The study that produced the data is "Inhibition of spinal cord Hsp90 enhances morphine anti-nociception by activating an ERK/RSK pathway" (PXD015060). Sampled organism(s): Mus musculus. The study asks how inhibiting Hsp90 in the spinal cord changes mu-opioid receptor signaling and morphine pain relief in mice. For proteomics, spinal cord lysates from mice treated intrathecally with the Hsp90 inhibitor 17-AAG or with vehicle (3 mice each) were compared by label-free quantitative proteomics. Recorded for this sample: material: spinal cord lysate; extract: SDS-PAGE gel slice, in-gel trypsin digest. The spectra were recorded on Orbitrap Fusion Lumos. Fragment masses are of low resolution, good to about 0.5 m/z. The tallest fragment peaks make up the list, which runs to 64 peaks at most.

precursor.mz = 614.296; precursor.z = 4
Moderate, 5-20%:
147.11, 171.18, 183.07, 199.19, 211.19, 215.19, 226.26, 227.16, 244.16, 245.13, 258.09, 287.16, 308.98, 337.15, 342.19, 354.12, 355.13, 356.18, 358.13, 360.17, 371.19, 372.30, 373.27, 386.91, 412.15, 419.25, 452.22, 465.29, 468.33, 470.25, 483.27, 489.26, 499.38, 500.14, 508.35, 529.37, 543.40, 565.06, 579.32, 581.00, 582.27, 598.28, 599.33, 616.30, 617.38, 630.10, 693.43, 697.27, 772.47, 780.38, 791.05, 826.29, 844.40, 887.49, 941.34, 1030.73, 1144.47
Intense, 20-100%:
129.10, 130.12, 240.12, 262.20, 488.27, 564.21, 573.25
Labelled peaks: [(129.10, "y1-H2O"), (488.27, "y4"), (262.20, "y2"), (573.25, "y10²⁺"), (183.07, "a2"), (386.91, "y7²⁺"), (616.30, "y5"), (470.25, "y4-H2O"), (697.27, "b6"), (147.11, "y1"), (941.34, "b8"), (244.16, "y2-H2O"), (489.26, "y4+i"), (508.35, "y9²⁺"), (582.27, "b5"), (693.43, "y12²⁺"), (598.28, "y5-H2O"), (772.47, "y7"), (617.38, "y5+i"), (211.19, "b2"), (1144.47, "y10"), (826.29, "b7"), (468.33, "b4"), (358.13, "y6²⁺"), (887.49, "y8")]
Proposed sequence: [Ammonia-loss]-QVEKNDEDQKIEQDGVKPEDK (99%)
Mods: ammonia loss on the N-terminus
Molecular formula: C102H164N28O42
Monoisotopic mass: 2453.1558 Da
Bond coverage: 16 of 20
Source protein: Neuromodulin (Gap43, P06837)
Location: 10-30